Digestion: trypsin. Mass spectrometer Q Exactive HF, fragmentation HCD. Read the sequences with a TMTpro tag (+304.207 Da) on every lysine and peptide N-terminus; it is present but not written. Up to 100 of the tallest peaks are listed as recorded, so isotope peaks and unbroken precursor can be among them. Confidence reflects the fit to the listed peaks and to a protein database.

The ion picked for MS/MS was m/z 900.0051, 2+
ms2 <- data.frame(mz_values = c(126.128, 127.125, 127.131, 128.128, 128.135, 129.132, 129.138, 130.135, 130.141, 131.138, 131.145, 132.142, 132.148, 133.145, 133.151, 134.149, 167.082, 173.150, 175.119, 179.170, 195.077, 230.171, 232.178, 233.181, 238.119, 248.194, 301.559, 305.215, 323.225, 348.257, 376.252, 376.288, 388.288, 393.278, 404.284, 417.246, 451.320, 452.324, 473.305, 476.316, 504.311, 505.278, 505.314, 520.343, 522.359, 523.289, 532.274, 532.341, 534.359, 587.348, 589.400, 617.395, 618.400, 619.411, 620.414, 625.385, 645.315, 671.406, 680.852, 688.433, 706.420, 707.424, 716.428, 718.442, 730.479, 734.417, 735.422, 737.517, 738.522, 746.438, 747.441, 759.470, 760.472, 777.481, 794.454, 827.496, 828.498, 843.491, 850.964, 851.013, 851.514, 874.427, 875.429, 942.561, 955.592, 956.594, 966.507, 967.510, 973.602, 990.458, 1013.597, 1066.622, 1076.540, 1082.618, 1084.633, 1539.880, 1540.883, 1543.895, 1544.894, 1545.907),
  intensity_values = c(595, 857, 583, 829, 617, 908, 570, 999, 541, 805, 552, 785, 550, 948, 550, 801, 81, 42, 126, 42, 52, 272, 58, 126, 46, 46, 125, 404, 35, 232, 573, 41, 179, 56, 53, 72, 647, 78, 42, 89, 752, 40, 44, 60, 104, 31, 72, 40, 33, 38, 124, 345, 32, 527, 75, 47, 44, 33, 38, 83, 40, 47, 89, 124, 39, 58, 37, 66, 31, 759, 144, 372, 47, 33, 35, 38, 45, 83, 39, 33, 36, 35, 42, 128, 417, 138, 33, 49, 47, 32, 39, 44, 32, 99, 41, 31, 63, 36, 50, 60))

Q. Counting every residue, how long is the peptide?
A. Residue count: 11.

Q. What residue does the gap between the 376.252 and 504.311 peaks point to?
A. Delta = 128.059; match: glutamine (Q) (residue mass 128.059).

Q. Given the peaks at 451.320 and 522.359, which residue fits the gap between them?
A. That is a gap of 71.039, so it matches alanine (A) (residue mass 71.037).

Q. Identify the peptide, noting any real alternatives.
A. AQLEPVAS[Phospho]PAK
Est. probability: 0.99
Lower-ranked matches: none

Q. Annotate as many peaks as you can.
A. reporter ion 126.128 | reporter ion 127.125 | reporter ion 127.131 | reporter ion 128.128 | reporter ion 128.135 | reporter ion 129.132 | reporter ion 129.138 | reporter ion 130.135 | reporter ion 130.141 | reporter ion 131.138 | reporter ion 131.145 | reporter ion 132.142 | reporter ion 132.148 | reporter ion 133.145 | reporter ion 133.151 | reporter ion 134.149 | tag ion 305.215 | a1 348.257 | b1 376.252 | y1 451.320 | y1 M+1 452.324 | a2 476.316 | b2 504.311 | b2 M+1 505.314 | y2 522.359 | a3 589.400 | b3 617.395 | b3 M+1 618.400 | y3 619.411 | y3 M+1 620.414 | y4-98 688.433 | a4 718.442 | b4 746.438 | b4 M+1 747.441 | y5-98 759.470 | y5-98 M+1 760.472 | b5 843.491 | precursor-98^2 851.013 | precursor-98^2 M+1 851.514 | b6 942.561 | y7-98 955.592 | y7-98 M+1 956.594 | b7 1013.597 | b8-98 1082.618 | y8-98 1084.633

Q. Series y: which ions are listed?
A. y1, y2 and y3.

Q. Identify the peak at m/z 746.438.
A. The peak at m/z 746.438 belongs to b4, i.e. the first 4 residues (AQLE), charge 1+.

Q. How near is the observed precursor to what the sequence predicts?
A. Calc. m/z 900.0016, error +3.9 ppm.